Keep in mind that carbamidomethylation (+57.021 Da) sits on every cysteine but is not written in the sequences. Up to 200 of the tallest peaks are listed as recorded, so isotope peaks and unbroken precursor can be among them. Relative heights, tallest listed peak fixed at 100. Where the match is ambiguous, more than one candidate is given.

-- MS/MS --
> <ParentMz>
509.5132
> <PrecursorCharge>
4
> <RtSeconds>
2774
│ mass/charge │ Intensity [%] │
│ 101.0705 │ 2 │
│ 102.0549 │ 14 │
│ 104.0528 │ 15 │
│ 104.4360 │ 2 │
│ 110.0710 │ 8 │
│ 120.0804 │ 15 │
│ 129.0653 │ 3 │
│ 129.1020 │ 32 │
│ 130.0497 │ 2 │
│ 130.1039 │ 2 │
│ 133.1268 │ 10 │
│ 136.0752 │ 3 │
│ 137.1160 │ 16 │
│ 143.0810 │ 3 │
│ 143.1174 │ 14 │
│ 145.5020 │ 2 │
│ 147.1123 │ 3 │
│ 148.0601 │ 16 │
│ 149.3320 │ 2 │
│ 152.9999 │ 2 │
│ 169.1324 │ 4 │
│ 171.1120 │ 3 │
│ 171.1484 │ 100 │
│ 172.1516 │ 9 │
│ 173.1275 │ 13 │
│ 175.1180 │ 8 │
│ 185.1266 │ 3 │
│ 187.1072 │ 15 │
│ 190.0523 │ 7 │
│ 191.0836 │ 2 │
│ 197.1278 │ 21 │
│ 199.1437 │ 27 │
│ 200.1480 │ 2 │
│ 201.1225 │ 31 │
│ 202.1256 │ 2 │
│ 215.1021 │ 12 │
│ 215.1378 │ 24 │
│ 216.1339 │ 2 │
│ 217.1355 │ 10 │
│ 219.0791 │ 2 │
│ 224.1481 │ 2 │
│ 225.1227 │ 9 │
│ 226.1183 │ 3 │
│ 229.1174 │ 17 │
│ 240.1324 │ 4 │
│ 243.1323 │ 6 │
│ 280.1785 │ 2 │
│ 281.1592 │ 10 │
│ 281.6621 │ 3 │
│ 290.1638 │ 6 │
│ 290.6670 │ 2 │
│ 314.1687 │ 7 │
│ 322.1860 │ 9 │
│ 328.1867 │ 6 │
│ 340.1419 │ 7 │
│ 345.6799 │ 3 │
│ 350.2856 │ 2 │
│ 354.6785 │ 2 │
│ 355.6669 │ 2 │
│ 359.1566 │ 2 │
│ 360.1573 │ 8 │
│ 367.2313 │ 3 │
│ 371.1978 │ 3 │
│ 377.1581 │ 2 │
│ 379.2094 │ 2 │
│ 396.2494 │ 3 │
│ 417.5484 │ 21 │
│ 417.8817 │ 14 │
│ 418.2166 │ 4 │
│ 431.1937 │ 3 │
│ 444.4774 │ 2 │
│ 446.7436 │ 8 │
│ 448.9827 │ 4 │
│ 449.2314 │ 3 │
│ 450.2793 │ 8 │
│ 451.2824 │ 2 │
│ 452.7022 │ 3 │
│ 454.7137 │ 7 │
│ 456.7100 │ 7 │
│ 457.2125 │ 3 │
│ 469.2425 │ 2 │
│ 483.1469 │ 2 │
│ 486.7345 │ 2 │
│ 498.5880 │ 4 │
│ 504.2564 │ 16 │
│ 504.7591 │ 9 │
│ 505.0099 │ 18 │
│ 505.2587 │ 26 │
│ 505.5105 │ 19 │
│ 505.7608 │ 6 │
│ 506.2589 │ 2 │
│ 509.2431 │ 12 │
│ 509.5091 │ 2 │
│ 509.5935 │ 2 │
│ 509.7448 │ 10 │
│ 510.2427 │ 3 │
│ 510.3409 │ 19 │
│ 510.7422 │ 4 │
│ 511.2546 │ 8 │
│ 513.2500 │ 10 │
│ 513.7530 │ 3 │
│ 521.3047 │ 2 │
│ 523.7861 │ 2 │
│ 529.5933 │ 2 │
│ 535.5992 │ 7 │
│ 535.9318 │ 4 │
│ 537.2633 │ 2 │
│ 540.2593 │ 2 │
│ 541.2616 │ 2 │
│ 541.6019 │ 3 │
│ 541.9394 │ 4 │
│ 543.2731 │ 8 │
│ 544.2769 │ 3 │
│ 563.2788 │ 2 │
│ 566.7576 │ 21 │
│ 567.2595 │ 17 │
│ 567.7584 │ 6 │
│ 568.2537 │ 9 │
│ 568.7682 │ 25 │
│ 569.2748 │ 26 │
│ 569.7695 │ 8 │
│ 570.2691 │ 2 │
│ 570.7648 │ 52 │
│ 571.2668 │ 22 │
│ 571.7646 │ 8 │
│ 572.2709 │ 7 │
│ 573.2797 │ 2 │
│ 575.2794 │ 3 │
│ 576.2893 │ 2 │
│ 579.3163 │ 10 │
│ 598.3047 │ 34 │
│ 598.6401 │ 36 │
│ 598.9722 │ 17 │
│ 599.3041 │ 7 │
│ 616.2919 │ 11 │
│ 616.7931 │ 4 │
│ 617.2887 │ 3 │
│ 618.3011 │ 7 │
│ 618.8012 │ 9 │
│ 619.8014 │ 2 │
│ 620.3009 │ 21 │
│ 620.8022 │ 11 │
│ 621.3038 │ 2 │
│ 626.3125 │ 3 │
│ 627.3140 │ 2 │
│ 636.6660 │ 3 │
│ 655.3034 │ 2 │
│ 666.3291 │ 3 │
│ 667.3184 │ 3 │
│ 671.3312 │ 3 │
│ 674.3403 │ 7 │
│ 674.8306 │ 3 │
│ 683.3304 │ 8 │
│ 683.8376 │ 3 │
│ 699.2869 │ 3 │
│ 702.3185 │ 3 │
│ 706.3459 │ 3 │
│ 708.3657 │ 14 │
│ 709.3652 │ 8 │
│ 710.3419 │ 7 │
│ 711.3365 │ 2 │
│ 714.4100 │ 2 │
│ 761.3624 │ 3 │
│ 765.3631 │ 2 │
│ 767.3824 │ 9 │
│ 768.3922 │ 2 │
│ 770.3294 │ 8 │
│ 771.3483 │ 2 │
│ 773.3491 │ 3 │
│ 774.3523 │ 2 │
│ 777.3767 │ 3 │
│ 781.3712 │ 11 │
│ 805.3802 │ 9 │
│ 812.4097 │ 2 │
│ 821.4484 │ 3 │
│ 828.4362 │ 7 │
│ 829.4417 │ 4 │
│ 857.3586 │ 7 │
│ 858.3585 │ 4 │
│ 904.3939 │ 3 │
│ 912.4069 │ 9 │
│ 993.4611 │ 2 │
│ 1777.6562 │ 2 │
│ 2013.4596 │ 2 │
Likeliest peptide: ELGLEKDDKDAIEEKFR
Estimated probability: 99%
Modifications: none; Calculated monoisotopic mass: 2034.0269 Da; Intensity explained: 30%; Organism: Homo sapiens; Residues the ladder does not order: E1-L2, G3-L4
Annotation: 598.64 (y15 3+ iso1) | 598.30 (y15 3+) | 505.26 (precursor-NH3 4+) | 215.14 (a2) | 417.55 (y10 3+) | 505.51 (precursor-NH3 4+ iso1) | 505.01 (precursor-H2O 4+) | 598.97 (y15 3+ iso2) | 504.26 (y8 2+) | 120.08 (imm. F) | 708.37 (y5) | 417.88 (y10 3+ iso1) | 102.05 (a1) | 281.16 (y4-H2O 2+) | 579.32 (y4) | 767.38 (b7-H2O) | 225.12 (b2-H2O) | 504.76 (y8 2+ iso1) | 322.19 (y2) | 709.37 (y5 iso1) | 446.74 (y7 2+) | 683.33 (y11 2+) | 450.28 (y3) | 175.12 (y1) | 314.17 (int(AIE)) | 599.30 (y15 3+ iso3) | 290.16 (y4 2+) | 505.76 (precursor-NH3 4+ iso2) | 243.13 (b2) | 541.94 (y13 3+ iso1) | 498.59 (y12 3+) | 418.22 (y10 3+ iso2) | 448.98 (y15 4+) | 345.68 (y5-H2O 2+) | 281.66 (y4-H2O 2+ iso1) | 821.45 (y6) | 683.84 (y11 2+ iso1) | 541.60 (y13 3+) | 449.23 (y15 4+ iso1) | 290.67 (y4 2+ iso1) | 768.39 (b7-H2O iso1) | 379.21 (y9 3+) | 451.28 (y3 iso1) | 509.51 (precursor 4+) | 359.16 (int(KDD))

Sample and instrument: In terms of species, the sample is from Homo sapiens. Sample details: extract: whole proteome; method: triplex SILAC (light/medium/heavy), basic reversed-phase fractionation, Q Exactive; silac mix: light lenalidomide 1 uM, medium lenalidomide 10 uM, heavy DMSO; fraction: 15. The protease used was trypsin. Acquired with HCD fragmentation.